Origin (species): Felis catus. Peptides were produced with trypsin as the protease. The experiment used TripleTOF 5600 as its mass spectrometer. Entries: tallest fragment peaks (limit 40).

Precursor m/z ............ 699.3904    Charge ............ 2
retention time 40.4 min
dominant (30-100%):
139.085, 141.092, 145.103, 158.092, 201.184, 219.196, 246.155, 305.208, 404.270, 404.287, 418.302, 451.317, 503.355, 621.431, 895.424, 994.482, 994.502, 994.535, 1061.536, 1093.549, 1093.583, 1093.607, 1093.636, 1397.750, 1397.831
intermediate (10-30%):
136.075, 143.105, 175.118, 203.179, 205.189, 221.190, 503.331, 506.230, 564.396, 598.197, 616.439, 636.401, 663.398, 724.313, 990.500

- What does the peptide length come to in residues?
  Residue count: 9.

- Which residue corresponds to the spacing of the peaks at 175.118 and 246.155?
  Subtraction gives 71.037, which matches the residue mass of alanine (A) (71.037).

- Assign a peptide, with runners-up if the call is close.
  (itraq8)-VVLFEMEAR, probability 99%

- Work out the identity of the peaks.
  b1 at 404.287; y1-NH3 at 158.092; y2 at 246.155; y8 at 994.502; y7 at 895.424; b2 at 503.355; b3 at 616.439; y1 at 175.118; y4 at 506.230

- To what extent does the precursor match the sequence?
  The theoretical value, m/z 699.3918, yields a relative error of -2.1 ppm.

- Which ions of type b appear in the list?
  b1, b2 and b3.